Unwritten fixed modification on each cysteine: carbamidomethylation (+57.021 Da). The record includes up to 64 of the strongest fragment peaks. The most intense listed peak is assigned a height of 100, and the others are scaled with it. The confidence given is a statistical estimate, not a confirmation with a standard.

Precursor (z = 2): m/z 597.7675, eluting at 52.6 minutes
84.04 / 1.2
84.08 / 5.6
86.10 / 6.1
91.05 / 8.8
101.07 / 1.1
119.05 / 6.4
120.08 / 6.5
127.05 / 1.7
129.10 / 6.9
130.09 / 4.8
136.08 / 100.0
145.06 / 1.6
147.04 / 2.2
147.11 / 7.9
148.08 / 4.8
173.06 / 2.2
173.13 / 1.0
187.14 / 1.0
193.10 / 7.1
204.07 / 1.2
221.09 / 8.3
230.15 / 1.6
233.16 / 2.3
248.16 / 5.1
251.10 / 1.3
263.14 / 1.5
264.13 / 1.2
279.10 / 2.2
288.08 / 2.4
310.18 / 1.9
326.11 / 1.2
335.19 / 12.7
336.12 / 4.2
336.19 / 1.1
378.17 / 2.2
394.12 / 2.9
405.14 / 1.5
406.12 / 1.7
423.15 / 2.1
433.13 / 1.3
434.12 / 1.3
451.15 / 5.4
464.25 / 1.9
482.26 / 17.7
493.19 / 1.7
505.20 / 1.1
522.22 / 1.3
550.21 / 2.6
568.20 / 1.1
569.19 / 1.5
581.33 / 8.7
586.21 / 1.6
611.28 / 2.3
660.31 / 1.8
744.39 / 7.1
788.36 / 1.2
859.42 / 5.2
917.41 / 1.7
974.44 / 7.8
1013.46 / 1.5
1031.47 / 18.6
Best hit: YGDDYVFSTK [near certain, 99%]
Modifications: none | Molecular formula: C55H75N11O19 | Calculated mass: 1193.5241 Da | Error: -3.0 ppm | Explained intensity: 81% | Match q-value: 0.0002 | Stretches of unproven order: none
Peak assignments:
y1+ 147.11
y2+ 248.16
y3+ 335.19
y4+ 482.26
y5+ 581.33
y6+ 744.39
y7+ 859.42
y8+ 974.44
y9+ 1031.47
b2+ 221.09
b3+ 336.12
b4+ 451.15
y1-H2O+ 129.10
y1-NH3+ 130.09
y2-H2O+ 230.15
y4-H2O+ 464.25
y9-H2O+ 1013.46
b4-H2O+ 433.13
a2+ 193.10
a4+ 423.15
GD-CO internal 145.06
GD internal 173.06
DY-CO internal 251.10
YV internal 263.14
DY internal 279.10
GDD internal 288.08
DYV internal 378.17
DDY internal 394.12
DDYV internal 493.19
Imm-K-NH3 84.08
Imm-F 120.08
Imm-Y 136.08

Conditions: The sample under study is from Segatella baroniae B14. The sample: strain: B14; material: cells; medium: M2-B. Proteolysis was carried out with trypsin. The mass spectrometer used was Q Exactive HF, with HCD as the fragmentation method.